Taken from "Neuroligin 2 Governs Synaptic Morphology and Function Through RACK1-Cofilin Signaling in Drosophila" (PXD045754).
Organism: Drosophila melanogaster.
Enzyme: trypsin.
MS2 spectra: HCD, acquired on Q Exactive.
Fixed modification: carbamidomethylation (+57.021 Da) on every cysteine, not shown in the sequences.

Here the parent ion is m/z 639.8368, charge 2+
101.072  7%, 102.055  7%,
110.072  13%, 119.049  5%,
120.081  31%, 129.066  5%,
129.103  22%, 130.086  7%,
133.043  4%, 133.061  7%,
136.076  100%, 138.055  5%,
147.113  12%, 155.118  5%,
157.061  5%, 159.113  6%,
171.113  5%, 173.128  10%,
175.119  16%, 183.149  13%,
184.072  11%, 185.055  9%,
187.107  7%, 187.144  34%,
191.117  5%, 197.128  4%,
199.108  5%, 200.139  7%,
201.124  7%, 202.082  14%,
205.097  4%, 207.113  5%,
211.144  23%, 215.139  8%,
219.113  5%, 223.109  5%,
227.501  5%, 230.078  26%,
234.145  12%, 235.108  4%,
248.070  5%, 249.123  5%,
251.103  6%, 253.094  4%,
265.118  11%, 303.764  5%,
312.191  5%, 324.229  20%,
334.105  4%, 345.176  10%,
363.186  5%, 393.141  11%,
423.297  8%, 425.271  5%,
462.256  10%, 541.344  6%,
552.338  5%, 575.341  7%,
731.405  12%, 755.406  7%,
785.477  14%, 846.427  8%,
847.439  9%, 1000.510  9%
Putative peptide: NDYTPLLVESK (confidence 0.90)
PTMs: none
Chemical formula: C57H91N13O20
Theoretical neutral mass: 1277.6503 Da
Precursor error: +6.8 ppm
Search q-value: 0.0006
From protein: Intermembrane lipid transfer protein Vps13 (Vps13, A1Z713)
Location: 552-562
Ions assigned:
101.072  7% (unassigned), 102.055  7% (immonium E),
110.072  13% (unassigned), 119.049  5% (unassigned),
120.081  31% (unassigned), 129.066  5% (unassigned),
129.103  22% (y1-18), 130.086  7% (y1-17),
133.043  4% (unassigned), 133.061  7% (unassigned),
136.076  100% (immonium Y), 138.055  5% (unassigned),
147.113  12% (y1), 155.118  5% (unassigned),
157.061  5% (unassigned), 159.113  6% (unassigned),
171.113  5% (unassigned), 173.128  10% (unassigned),
175.119  16% (unassigned), 183.149  13% (unassigned),
184.072  11% (unassigned), 185.055  9% (unassigned),
187.107  7% (unassigned), 187.144  34% (unassigned),
191.117  5% (unassigned), 197.128  4% (unassigned),
199.108  5% (unassigned), 200.139  7% (unassigned),
201.124  7% (unassigned), 202.082  14% (a2),
205.097  4% (unassigned), 207.113  5% (unassigned),
211.144  23% (unassigned), 215.139  8% (unassigned),
219.113  5% (unassigned), 223.109  5% (unassigned),
227.501  5% (unassigned), 230.078  26% (b2),
234.145  12% (y2), 235.108  4% (unassigned),
248.070  5% (unassigned), 249.123  5% (unassigned),
251.103  6% (unassigned), 253.094  4% (unassigned),
265.118  11% (unassigned), 303.764  5% (unassigned),
312.191  5% (int. TPL), 324.229  20% (int. PLL),
334.105  4% (unassigned), 345.176  10% (y3-18),
363.186  5% (y3), 393.141  11% (b3),
423.297  8% (int. PLLV), 425.271  5% (unassigned),
462.256  10% (y4), 541.344  6% (unassigned),
552.338  5% (int. PLLVE), 575.341  7% (y5),
731.405  12% (unassigned), 755.406  7% (unassigned),
785.477  14% (y7), 846.427  8% (unassigned),
847.439  9% (unassigned), 1000.510  9% (unassigned)